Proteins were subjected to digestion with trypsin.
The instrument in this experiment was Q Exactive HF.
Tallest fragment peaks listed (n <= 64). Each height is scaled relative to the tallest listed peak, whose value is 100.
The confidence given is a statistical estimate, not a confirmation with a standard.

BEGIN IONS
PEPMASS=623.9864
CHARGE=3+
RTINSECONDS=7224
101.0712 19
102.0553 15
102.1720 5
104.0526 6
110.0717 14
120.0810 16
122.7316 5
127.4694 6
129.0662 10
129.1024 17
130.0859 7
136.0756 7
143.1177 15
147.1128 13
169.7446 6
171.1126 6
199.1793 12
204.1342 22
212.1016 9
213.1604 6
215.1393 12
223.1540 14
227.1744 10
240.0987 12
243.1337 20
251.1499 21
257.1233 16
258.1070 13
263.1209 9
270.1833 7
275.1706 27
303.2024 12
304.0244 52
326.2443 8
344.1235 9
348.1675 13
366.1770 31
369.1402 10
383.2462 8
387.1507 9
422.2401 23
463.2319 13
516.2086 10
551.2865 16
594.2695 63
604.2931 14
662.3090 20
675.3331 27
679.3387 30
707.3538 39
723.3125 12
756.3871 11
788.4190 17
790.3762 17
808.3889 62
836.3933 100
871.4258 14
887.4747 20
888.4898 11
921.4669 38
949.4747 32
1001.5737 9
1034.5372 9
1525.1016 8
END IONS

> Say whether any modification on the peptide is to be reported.
No, none.

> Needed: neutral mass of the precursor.
By the relation M = (m/z − 1.00728) × 3, M is 1868.937 Da.

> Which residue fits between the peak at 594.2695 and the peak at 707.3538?
Gap: 113.0843 | Match: leucine or isoleucine (L/I) | Residue mass: 113.0841

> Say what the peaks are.
147.1128 y1 +K
204.1342 y2 +G
275.1706 y3 +A
422.2401 y4 +F
551.2865 y5 +E
679.3387 y6 +Q
808.3889 y7 +E
921.4669 y8 +L
251.1499 b2 +HI
366.1770 b3 +D
463.2319 b4 +P
594.2695 b5 +M
707.3538 b6 +L
836.3933 b7 +E
949.4747 b8 +I
129.1024 y1-H2O
130.0859 y1-NH3
662.3090 y6-NH3
790.3762 y7-H2O
348.1675 b3-H2O
223.1540 a2
129.0662 int AG
199.1793 int IL-CO
215.1393 int LE-CO
227.1744 int IL
240.0987 int EQ-H2O
243.1337 int LE
258.1070 int EQ
369.1402 int EQE-H2O
387.1507 int EQE
101.0712 imm(Q)
102.0553 imm(E)
104.0526 imm(M)
110.0717 imm(H)
120.0810 imm(F)

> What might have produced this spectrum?
HIDPMLEILEQEFAGK, probability 0.99

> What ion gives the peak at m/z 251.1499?
m/z 251.1499 is identified as b2, representing the first 2 residues (HI), charge 1+.

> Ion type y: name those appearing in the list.
y1, y2, y3, y4, y5, y6, y7 and y8.